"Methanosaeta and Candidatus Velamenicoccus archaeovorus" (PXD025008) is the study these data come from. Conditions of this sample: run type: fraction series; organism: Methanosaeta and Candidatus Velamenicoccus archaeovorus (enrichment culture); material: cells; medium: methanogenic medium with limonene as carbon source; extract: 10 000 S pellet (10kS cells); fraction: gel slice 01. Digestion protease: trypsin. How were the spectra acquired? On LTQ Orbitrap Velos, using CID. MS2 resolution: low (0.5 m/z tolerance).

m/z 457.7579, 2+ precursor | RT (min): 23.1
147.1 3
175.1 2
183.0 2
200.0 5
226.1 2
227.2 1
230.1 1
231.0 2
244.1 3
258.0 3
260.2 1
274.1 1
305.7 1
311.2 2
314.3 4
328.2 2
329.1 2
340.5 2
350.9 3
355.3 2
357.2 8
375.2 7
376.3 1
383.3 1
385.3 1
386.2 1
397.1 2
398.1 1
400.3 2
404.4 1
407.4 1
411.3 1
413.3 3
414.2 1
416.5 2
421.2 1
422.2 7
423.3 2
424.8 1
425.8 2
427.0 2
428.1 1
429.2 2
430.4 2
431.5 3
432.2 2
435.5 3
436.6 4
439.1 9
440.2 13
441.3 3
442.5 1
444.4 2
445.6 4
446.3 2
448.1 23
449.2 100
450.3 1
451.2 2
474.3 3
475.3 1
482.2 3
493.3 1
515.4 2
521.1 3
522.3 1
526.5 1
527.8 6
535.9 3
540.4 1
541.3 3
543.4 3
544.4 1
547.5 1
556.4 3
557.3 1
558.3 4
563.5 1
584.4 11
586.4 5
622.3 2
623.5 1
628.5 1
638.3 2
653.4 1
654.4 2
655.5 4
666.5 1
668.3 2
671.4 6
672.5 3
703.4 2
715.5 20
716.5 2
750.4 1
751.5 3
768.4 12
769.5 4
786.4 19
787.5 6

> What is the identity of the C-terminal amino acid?
K = lysine.

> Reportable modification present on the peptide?
Negative.

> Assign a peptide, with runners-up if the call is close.
KDQWPIK
Estimated confidence: very high, 99%

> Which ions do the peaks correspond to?
mz,ion
147.1,y1
226.1,b2-H2O
244.1,b2
357.2,y3
449.2,precursor-H2O 2+
541.3,b4-NH3
543.4,y4
544.4,y4 iso1
558.3,b4
654.4,y5-NH3
655.5,b5
671.4,y5
672.5,y5 iso1
751.5,b6-NH3
768.4,b6
786.4,y6
787.5,y6 iso1